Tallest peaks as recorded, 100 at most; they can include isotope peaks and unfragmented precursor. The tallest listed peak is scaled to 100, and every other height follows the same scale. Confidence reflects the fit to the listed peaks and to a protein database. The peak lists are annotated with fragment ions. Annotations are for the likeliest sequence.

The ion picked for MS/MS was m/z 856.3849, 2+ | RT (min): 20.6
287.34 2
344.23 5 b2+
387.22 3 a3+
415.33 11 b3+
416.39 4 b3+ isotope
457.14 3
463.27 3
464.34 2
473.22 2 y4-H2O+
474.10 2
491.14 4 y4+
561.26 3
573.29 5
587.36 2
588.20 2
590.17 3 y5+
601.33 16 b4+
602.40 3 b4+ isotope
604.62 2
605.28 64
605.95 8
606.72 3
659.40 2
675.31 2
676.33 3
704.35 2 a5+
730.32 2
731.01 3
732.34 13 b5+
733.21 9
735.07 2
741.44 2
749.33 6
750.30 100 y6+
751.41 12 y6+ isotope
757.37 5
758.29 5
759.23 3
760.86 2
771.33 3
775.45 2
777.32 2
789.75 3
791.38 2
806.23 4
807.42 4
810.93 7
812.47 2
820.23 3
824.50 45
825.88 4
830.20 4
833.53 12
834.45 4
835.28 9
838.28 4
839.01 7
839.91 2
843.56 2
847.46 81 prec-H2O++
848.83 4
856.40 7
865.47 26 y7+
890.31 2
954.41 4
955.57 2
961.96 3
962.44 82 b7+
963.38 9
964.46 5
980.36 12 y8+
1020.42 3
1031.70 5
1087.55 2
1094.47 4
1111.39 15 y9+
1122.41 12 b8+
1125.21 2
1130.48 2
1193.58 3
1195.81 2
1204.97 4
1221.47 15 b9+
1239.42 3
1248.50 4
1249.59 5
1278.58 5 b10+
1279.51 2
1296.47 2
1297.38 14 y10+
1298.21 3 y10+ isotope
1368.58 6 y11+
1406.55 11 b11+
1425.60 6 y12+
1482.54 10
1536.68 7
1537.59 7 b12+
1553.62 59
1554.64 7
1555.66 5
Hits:
1. (tmt)-GGAWMDDC(cam)VGQMR [99%]
Chemical formula: C67[13C]4H111N20[15N]O22S3; Mass error: +4.3 ppm; Matched intensity: 52%; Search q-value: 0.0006; Source protein: Oligopeptidase A (prlC, P27298); Order not fixed by the main ion series: none

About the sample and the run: The sample comes from Escherichia coli. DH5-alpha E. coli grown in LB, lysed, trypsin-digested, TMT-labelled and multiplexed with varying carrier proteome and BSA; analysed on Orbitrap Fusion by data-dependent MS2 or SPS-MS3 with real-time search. The sample: strain: DH5-alpha; material: cell lysate digest; medium: LB broth. The digestion used trypsin. Instrument = Orbitrap Fusion; fragmentation = CID. Fragment masses are of low resolution, good to about 0.5 m/z.